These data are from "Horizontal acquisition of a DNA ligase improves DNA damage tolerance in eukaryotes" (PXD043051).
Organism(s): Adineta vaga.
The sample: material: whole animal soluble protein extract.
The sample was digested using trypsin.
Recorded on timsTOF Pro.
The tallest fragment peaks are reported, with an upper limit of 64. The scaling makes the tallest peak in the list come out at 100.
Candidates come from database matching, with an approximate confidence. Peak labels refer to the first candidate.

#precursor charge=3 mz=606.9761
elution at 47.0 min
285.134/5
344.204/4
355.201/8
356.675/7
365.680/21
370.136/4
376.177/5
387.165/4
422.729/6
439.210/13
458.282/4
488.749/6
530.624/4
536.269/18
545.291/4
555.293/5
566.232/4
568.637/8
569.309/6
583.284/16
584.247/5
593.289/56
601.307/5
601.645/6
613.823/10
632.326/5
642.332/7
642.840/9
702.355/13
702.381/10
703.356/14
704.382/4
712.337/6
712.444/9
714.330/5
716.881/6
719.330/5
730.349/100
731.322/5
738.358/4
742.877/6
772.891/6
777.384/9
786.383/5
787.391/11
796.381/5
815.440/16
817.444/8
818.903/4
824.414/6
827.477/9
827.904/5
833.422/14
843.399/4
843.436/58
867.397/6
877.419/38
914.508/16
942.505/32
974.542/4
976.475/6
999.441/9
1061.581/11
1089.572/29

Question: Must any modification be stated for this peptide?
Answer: No, there is none to report.

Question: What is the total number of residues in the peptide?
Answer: Length: 17 residues.

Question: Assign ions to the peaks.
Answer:
536.27 → y6
593.29 → y7
877.42 → y9
439.21 → y9^2
976.48 → y10
488.75 → y10^2
716.88 → y14^2
568.64 → y16^3
387.17 → b3
583.28 → b5
730.35 → b6
365.68 → b6^2
843.44 → b7
942.51 → b8
1089.57 → b9
545.29 → b9^2
613.82 → b10^2
642.33 → b11^2
742.88 → b14^2
786.38 → b15^2
370.14 → b3-NH3
712.34 → b6-H2O
356.68 → b6-H2O^2
777.38 → b15-H2O^2
827.90 → b16-H2O^2
555.29 → a5
702.36 → a6
815.44 → a7
914.51 → a8
1061.58 → a9
601.31 → prec-NH3^3
285.13 → internal-FH
601.65 → prec-NH3^3 iso1

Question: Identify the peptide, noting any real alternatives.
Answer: DDRPVFLVFHGGSGSTK
Probability: 99%